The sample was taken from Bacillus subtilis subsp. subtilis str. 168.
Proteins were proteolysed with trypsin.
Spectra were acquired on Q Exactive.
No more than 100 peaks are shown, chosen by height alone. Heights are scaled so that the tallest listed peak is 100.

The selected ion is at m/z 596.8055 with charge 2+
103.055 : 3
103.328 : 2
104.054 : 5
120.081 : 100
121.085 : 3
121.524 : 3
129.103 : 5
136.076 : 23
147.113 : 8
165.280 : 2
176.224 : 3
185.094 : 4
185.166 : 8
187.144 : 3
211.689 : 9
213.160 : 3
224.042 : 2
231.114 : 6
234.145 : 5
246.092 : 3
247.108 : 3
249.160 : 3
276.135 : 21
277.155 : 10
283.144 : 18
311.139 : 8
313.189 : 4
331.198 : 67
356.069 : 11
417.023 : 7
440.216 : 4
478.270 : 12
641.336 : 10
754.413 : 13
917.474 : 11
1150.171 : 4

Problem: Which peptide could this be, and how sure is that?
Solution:
- GAFYIYFPSK [0.99]

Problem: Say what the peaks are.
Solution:
120.08	immonium F
331.20	y3
136.08	immonium Y
276.14	b3
283.14	internal FY-CO
754.41	y6
478.27	y4
917.47	y7
277.16	internal YI
641.34	y5
311.14	internal FY
147.11	y1
234.15	y2
129.10	y1-H2O
440.22	internal YIY
313.19	y3-H2O
185.09	internal PS
121.09	immonium F M+1
249.16	internal YI-CO